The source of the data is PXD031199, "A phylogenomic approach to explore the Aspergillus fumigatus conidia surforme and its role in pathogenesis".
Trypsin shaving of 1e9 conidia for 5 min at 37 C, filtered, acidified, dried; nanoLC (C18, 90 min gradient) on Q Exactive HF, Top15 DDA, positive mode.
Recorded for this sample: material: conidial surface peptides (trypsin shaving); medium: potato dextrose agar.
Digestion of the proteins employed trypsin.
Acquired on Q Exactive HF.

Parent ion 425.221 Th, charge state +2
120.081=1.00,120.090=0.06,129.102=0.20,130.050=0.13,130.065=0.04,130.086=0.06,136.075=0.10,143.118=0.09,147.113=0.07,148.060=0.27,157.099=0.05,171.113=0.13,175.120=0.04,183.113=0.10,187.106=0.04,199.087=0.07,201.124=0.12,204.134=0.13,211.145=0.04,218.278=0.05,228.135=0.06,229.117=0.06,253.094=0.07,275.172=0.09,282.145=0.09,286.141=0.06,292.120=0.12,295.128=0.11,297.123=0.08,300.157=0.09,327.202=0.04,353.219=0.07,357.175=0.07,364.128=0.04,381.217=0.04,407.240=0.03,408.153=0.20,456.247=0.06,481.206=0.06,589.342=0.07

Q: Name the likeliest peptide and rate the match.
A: EVAVGVFE - 95%

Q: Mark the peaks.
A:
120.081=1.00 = imm(F),120.090=0.06 = n/a,129.102=0.20 = n/a,130.050=0.13 = y1-H2O,130.065=0.04 = n/a,130.086=0.06 = n/a,136.075=0.10 = n/a,143.118=0.09 = VA-CO internal,147.113=0.07 = n/a,148.060=0.27 = y1,157.099=0.05 = n/a,171.113=0.13 = VA internal,175.120=0.04 = n/a,183.113=0.10 = n/a,187.106=0.04 = n/a,199.087=0.07 = n/a,201.124=0.12 = a2,204.134=0.13 = n/a,211.145=0.04 = n/a,218.278=0.05 = n/a,228.135=0.06 = AVG internal,229.117=0.06 = b2,253.094=0.07 = n/a,275.172=0.09 = n/a,282.145=0.09 = b3-H2O,286.141=0.06 = n/a,292.120=0.12 = n/a,295.128=0.11 = y2,297.123=0.08 = n/a,300.157=0.09 = b3,327.202=0.04 = VAVG internal,353.219=0.07 = n/a,357.175=0.07 = n/a,364.128=0.04 = n/a,381.217=0.04 = b4-H2O,407.240=0.03 = n/a,408.153=0.20 = n/a,456.247=0.06 = b5,481.206=0.06 = n/a,589.342=0.07 = n/a

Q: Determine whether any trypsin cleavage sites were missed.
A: Missed sites: 0.

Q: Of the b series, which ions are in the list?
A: b2, b3 and b5.